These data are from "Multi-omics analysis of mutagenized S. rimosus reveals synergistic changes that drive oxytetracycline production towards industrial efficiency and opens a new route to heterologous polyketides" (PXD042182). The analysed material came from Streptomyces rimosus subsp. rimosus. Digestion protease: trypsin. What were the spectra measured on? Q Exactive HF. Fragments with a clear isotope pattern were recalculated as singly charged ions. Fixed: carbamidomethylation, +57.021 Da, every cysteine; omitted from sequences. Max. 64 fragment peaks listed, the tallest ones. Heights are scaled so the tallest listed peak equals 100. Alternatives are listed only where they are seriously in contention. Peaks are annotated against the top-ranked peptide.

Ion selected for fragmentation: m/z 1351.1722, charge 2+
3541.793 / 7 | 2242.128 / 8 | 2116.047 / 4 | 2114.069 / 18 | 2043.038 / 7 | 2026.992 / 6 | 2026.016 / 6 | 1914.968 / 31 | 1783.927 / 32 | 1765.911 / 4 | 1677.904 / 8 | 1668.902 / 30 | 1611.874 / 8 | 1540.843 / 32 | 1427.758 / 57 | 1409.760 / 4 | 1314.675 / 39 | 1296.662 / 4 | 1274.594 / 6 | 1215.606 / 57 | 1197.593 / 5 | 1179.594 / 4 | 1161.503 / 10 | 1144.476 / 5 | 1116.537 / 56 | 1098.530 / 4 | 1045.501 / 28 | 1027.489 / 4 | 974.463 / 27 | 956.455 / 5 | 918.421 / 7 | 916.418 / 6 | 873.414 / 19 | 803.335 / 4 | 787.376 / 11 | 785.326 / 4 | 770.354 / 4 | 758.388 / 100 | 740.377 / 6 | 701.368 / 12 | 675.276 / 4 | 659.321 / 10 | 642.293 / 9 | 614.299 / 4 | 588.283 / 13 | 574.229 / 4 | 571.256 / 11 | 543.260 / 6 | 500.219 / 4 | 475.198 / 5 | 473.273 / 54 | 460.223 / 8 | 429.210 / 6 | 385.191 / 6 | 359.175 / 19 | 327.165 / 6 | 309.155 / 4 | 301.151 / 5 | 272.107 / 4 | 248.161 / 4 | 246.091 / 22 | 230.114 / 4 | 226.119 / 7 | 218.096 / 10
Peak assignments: 248.161 = y2, 473.273 = y4, 701.368 = y6, 758.388 = y7, 873.414 = y8, 974.463 = y9, 1045.501 = y10, 1116.537 = y11, 1215.606 = y12, 1314.675 = y13, 1427.758 = y14, 1540.843 = y15, 1611.874 = y16, 1668.902 = y17, 1783.927 = y18, 1914.968 = y19, 2043.038 = y20, 2114.069 = y21, 2242.128 = y23, 246.091 = b2, 359.175 = b3, 460.223 = b4, 588.283 = b6, 659.321 = b7, 787.376 = b8, 918.421 = b9, 1161.503 = b12, 1274.594 = b13, 740.377 = y7-H2O, 956.455 = y9-H2O, 1027.489 = y10-H2O, 1098.530 = y11-H2O, 1197.593 = y12-H2O, 1296.662 = y13-H2O, 1409.760 = y14-H2O, 1765.911 = y18-H2O, 2026.016 = y20-NH3, 500.219 = b5-NH3, 571.256 = b6-NH3, 642.293 = b7-NH3, 770.354 = b8-NH3, 1144.476 = b12-NH3, 218.096 = a2, 226.119 = internal PQ, 230.114 = internal QT, 301.151 = internal TGAA, 309.155 = internal PQT-H2O, 327.165 = internal PQT
Assignment: NMITGAAQMDGAILVVAATDGPMPQTK
Match confidence: 99%
Molecular formula: C114H193N31O38S3
Monoisotopic mass: 2700.3285 Da
Intensity explained: 91%
Neutral mass: 2700.330 Da